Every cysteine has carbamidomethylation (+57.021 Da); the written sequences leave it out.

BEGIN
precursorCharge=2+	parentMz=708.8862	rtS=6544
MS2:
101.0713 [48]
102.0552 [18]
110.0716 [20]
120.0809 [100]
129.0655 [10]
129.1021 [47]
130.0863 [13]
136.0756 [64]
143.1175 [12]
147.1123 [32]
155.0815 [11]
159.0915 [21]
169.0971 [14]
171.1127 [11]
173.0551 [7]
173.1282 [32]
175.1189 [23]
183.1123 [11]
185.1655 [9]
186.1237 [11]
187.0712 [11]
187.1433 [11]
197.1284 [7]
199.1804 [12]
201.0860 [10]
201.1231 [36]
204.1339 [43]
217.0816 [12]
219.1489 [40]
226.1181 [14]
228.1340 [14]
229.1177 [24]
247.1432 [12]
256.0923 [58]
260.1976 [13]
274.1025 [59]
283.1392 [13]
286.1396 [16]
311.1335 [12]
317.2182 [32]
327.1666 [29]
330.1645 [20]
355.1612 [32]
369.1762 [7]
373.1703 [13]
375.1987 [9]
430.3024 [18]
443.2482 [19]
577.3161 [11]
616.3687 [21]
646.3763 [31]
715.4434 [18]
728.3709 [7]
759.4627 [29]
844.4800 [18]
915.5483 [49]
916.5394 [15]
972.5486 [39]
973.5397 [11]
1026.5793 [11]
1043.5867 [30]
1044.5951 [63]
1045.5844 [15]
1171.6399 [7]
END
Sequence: GDTVEGVLSELLGK
Assignment confidence: almost certain, 99%
Mods: none; Error: +5.0 ppm; Intensity explained: 42%; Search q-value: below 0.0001; Observed mass: 1415.758 Da; Residues the ladder does not order: G1-D2, G6-V7, S9-E10
Peak assignments:
m/z 102.06: imm(E)
m/z 129.10: y1-H2O
m/z 130.09: y1-NH3
m/z 147.11: y1
m/z 173.06: b2
m/z 186.12: y2-H2O
m/z 204.13: y2
m/z 256.09: b3-H2O
m/z 274.10: b3
m/z 286.14: int(VEG)
m/z 317.22: y3
m/z 330.16: int(TVE)
m/z 355.16: b4-H2O
m/z 373.17: b4
m/z 430.30: y4
m/z 443.25: int(LSEL)
m/z 646.38: y6
m/z 759.46: y7
m/z 915.55: y9
m/z 1026.58: y10-H2O
m/z 1044.60: y10

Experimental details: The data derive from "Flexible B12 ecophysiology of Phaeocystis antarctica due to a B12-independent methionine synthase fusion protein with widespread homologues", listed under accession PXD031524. Taxonomy: Phaeocystis antarctica. Protease: trypsin. What were the spectra measured on? Q Exactive.